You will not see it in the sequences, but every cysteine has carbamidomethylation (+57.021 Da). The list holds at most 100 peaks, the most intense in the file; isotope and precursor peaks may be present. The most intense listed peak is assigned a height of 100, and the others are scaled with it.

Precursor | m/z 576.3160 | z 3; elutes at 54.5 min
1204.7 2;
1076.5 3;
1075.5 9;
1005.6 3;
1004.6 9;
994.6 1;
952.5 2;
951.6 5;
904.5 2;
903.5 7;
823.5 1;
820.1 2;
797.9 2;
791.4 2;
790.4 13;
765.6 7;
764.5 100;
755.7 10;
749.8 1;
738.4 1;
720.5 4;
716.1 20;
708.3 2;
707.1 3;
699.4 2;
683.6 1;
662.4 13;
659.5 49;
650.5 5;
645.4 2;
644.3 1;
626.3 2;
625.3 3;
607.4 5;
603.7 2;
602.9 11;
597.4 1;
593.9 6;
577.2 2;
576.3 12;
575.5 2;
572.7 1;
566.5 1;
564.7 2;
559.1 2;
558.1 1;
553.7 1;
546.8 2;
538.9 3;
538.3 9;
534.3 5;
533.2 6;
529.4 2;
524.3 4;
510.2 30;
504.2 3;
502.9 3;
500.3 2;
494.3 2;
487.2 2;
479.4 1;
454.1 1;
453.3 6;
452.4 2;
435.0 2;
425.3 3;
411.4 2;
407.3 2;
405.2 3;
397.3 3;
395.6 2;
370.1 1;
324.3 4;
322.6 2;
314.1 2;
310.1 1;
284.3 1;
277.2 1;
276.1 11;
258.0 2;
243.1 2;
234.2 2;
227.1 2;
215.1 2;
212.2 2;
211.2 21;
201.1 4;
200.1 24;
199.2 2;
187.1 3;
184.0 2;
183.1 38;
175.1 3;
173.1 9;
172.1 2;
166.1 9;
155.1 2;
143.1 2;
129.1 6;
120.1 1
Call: AQPLIEATLKQEETR
Chance of being right: 99%
Molecular formula: C74H127N21O26
Share of listed intensity explained: 61%
Cleavages seen: 12 of 14
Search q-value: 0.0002
Observed mass: 1725.926 Da
Fragment assignments: [(175.1, "y1"), (276.1, "y2"), (405.2, "y3"), (662.4, "y5"), (790.4, "y6"), (903.5, "y7"), (1004.6, "y8"), (502.9, "y8++"), (1075.5, "y9"), (538.3, "y9++"), (1204.7, "y10"), (602.9, "y10++"), (659.5, "y11++"), (716.1, "y12++"), (764.5, "y13++"), (510.2, "y13+++"), (200.1, "b2"), (183.1, "b2-NH3"), (524.3, "b10-H2O++"), (791.4, "y6 isotope"), (904.5, "y7 isotope"), (1005.6, "y8 isotope"), (1076.5, "y9 isotope")]

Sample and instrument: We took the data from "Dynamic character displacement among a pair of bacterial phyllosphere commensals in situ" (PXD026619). The study's record names Rhizobium sp. Leaf68 and Sphingomonas sp. Leaf257. Digested with trypsin. Instrument: Orbitrap Fusion, HCD. Fragments were measured at unit resolution, so match them within 0.5 m/z.